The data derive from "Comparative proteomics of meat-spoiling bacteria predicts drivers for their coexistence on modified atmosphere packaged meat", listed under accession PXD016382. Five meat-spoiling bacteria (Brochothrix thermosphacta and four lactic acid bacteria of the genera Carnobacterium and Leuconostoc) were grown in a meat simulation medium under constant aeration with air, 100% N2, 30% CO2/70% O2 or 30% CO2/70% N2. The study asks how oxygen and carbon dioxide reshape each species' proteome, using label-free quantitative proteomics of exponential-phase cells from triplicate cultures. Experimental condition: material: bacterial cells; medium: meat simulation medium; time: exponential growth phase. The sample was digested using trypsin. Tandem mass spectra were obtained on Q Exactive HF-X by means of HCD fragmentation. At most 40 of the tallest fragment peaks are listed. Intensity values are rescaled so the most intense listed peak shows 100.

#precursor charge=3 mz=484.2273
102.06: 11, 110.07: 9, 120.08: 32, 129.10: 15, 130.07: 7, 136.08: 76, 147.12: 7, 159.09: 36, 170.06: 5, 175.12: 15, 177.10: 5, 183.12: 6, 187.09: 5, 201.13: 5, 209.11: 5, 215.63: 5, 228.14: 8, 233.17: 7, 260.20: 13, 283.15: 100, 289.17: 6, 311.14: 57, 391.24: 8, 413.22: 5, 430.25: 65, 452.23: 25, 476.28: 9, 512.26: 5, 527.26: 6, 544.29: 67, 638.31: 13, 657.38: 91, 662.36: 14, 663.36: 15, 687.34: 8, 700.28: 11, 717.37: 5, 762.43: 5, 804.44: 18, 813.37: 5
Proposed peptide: GFNHEDIWYNR
Assignment confidence: confident
Mods: none | Formula: C66H87N19O19 | Theoretical neutral mass: 1449.6426 Da | Error: +12.1 ppm | Share of listed intensity explained: 38% | Backbone bonds with an ion: 5 of 10 | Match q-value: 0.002 | Source protein: Adapter protein MecA (mecA, A0A1D2L7U5) | Protein positions: 24-34 | Species: Brochothrix thermosphacta
Ion assignments:
102.06: imm(E)
110.07: imm(H)
120.08: imm(F)
136.08: imm(Y)
159.09: imm(W)
175.12: y1
177.10: a2
187.09: b2-H2O
289.17: y2
311.14: y4-NH3^2
452.23: y3
638.31: y4
700.28: b6
813.37: b7
Likely also present: YFINPTGR (2+, m/z 484.26): y4 430.25, y5 544.29, y6 657.38, y7 804.44